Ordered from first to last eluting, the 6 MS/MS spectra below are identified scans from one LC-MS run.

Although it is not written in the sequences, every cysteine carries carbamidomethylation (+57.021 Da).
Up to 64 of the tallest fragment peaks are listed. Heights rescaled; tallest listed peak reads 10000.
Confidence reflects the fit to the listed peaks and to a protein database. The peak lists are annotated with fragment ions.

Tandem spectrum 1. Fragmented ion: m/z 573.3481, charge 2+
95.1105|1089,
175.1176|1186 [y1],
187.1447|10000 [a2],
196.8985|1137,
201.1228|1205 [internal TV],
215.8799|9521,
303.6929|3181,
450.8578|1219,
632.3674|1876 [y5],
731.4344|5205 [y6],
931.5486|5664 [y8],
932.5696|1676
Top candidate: TITVVVETKR
Reliability: good
Precursor error: +0.1 ppm | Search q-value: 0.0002 | Organism: Streptococcus mutans | Neutral mass: 1144.682 Da

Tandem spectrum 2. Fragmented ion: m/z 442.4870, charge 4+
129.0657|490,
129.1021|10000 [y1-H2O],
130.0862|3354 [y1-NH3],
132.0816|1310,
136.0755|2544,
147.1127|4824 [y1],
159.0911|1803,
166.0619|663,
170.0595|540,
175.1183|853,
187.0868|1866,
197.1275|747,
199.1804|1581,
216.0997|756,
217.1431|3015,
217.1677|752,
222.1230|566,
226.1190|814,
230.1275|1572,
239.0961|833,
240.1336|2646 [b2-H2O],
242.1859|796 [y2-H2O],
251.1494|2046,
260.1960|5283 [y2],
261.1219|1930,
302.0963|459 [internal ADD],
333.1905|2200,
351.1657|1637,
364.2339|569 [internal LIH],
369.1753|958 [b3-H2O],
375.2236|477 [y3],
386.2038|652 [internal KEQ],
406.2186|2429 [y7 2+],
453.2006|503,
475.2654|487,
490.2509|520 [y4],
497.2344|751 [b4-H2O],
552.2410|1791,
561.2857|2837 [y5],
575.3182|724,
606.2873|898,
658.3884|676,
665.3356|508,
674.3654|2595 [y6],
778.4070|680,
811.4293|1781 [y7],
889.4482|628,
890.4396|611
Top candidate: EKEQSQLIHLADDLK
Reliability: firm
Precursor error: -1.2 ppm | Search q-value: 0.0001 | Organism: Streptococcus mutans | Neutral mass: 1765.919 Da

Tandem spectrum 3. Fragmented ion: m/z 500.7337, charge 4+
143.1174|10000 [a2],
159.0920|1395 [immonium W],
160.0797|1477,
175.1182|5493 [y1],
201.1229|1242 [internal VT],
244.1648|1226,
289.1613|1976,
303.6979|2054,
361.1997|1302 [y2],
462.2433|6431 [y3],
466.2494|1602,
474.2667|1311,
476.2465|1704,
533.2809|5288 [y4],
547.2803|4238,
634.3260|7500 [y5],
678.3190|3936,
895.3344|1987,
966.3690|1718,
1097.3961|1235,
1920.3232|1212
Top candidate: GLMTDDDRYEAVTATWR
Reliability: good
Precursor error: -2.4 ppm | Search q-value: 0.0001 | Organism: Streptococcus mutans | Neutral mass: 1998.906 Da

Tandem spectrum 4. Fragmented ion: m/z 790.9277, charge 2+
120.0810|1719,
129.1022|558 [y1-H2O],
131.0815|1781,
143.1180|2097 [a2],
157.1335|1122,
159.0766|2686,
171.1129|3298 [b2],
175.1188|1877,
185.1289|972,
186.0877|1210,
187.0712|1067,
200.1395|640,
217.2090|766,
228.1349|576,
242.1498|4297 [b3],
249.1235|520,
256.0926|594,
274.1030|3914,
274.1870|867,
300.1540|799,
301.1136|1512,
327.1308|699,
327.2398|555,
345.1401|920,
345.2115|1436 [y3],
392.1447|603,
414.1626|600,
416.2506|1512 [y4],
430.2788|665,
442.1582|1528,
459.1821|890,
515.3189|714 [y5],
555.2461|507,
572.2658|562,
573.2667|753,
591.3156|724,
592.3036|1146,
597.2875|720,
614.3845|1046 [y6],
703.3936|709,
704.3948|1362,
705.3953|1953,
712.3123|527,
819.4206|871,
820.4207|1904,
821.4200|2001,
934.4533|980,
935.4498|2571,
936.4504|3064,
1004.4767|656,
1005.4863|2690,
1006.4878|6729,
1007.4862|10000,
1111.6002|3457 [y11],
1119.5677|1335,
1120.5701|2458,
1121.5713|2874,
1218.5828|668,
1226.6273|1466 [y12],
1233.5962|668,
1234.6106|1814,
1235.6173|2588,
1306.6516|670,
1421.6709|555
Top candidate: GIAIDPDDGIVVAPTK
Reliability: firm
Precursor error: -3.1 ppm | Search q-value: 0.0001 | Neutral mass: 1579.841 Da

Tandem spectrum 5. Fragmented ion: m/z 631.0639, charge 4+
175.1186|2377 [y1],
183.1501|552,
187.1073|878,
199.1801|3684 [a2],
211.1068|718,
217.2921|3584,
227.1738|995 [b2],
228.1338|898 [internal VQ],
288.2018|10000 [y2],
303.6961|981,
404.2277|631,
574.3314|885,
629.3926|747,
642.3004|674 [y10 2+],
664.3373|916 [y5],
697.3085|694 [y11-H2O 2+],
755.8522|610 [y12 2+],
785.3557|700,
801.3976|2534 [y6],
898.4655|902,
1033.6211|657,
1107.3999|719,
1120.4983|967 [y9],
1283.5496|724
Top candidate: LIGDPTETALVQYGFDHNFDIR
Reliability: good
Precursor error: -0.8 ppm | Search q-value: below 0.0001 | Organism: Streptococcus mutans | Neutral mass: 2520.226 Da

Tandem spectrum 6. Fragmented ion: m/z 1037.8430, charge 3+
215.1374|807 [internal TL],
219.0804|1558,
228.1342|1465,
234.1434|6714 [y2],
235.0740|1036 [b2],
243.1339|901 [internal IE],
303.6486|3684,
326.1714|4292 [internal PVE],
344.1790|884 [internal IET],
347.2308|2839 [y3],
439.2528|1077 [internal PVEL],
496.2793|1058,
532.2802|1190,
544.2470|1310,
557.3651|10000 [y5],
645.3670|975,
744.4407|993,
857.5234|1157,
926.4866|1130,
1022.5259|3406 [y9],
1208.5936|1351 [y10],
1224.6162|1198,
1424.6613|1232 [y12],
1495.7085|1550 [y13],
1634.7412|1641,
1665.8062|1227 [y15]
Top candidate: SM[Oxidation]IETLTDTPVELGIASEWGYNMPLLSK
Reliability: good
Precursor error: -3.9 ppm | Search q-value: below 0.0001 | Organism: Streptococcus mutans | Neutral mass: 3110.507 Da

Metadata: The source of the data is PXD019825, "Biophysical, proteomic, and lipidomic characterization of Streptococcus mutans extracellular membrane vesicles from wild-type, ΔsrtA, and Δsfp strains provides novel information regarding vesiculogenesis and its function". Sample source (organism): Streptococcus mutans serotype C. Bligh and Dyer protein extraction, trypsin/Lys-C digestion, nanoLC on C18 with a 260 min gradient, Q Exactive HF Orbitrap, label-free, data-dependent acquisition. Conditions of this sample: material: cytoplasmic membrane; medium: Terleckyj defined medium; genotype: srtA deletion. Digested with trypsin. Note that the instrument was Q Exactive HF.